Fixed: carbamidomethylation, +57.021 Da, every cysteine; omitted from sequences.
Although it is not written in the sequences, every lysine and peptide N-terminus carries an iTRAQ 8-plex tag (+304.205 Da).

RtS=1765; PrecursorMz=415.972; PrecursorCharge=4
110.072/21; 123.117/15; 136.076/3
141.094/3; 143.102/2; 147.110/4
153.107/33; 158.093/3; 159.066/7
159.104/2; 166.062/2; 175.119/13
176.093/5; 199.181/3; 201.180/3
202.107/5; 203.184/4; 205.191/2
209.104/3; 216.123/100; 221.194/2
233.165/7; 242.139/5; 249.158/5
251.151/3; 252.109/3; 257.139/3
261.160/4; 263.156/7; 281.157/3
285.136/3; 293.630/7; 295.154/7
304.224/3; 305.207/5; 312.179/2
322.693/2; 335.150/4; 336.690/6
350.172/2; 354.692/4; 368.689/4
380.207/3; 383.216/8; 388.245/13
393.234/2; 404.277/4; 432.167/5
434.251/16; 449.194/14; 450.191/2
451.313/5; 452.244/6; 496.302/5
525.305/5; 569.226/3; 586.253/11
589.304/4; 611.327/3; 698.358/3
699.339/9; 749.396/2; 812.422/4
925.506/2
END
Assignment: M(ox)HFLILHNCR
Estimated probability: 99%
PTMs: oxidation on M1 | Elemental formula: C66[13C]7H117N22[15N]O17S2 | Theoretical neutral mass: 1659.8644 Da | Cleavages seen: 9 of 9 | Precursor neutral mass: 1659.859 Da
Identified fragments:
| m/z | ion |
|---|---|
| 110.072 | imm. H |
| 158.093 | y1-NH3 |
| 175.119 | y1 |
| 293.630 | y4²⁺ |
| 295.154 | b2²⁺ |
| 335.150 | y2 |
| 350.172 | y5²⁺ |
| 368.689 | b3²⁺ |
| 432.167 | y3-NH3 |
| 449.194 | y3 |
| 452.244 | b1 |
| 569.226 | y4-NH3 |
| 586.253 | y4 |
| 589.304 | b2 |
| 699.339 | y5 |
| 812.422 | y6 |
| 925.506 | y7 |
Looks chimeric with: ELSDIAHR/3 at m/z 415.57, with y2 312.179, y3 383.216, y4 496.302, y5 611.327, y6 698.358, b4 749.396

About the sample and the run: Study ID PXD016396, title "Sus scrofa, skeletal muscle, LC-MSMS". The biological material was derived from Sus scrofa domesticus. Experimental condition: run type: fraction series; strain: Duroc x Landrace x Large White crossbred; material: longissimus dorsi skeletal muscle; multiplexed diets: control (1.31% lysine), lysine deficiency (0.83% lysine), lysine rescue, pooled reference; fraction: 14. For digestion, trypsin was used. Measured on Orbitrap Fusion (HCD).